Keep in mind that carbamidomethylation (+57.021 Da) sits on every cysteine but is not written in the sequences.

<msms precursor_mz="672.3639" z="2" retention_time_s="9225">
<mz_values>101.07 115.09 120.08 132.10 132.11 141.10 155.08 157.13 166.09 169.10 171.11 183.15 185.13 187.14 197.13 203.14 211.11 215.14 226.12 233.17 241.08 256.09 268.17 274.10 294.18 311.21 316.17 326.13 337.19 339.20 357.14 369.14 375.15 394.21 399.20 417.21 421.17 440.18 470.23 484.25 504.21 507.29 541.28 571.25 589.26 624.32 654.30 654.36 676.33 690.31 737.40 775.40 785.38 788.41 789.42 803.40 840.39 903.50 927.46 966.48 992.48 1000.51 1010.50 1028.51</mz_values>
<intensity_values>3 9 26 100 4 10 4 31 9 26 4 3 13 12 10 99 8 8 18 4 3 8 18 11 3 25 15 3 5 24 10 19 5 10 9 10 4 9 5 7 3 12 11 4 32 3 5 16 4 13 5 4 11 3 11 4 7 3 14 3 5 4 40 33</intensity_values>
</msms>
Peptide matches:
1. IGPAPAFTGDTIAL - 99%
Modifications: none
Calculated monoisotopic mass: 1342.7133 Da
Share of listed intensity explained: 72%
Bond coverage: 9 of 13
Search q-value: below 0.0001
Protein: Fibulin-2 (FBLN2, P98095)
Protein positions: 1106-1119
Organism: Homo sapiens
Observed mass: 1342.713 Da
Residues the ladder does not order: I1-G2, P5-A6, T8-D10
Peak identities: 132.10 [y1]; 203.14 [y2]; 1010.50 [b11-18]; 1028.51 [b11]; 589.26 [int PAFTGD]; 120.08 [Imm-F]; 169.10 [int PA]; 311.21 [a4]; 339.20 [b4]; 268.17 [b3]; 226.12 [int GPA]; 654.36 [b7]; 316.17 [int PAF]; 927.46 [b10]; 185.13 [y2-18]; 507.29 [b6]; 187.14 [int TI-28]; 274.10 [int TGD]; 197.13 [int TI-18]; 141.10 [int PA-28]; 417.21 [int PAFT]; 215.14 [int TI]; 256.09 [int TGD-18]; 484.25 [int PAPAF]; 337.19 [int PAPA]; 737.40 [b8-18]; 375.15 [int TGDT]; 155.08 [int GP]; 171.11 [b2]; 421.17 [int FTGD]; 1000.51 [a11]

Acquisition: Organism(s): Homo sapiens. Label-free quantitative proteomics of microvessels isolated from human brain samples to measure drug-metabolizing enzymes, transporters and other proteins for use in physiologically based pharmacokinetic models. The samples are individual donor brains. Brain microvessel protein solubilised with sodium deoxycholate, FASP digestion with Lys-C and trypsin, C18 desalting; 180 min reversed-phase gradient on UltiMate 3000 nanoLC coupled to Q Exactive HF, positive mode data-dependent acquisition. Experimental condition: material: brain microvessels; extract: tryptic peptides (FASP). Digest: trypsin. Acquisition: HCD on Q Exactive HF.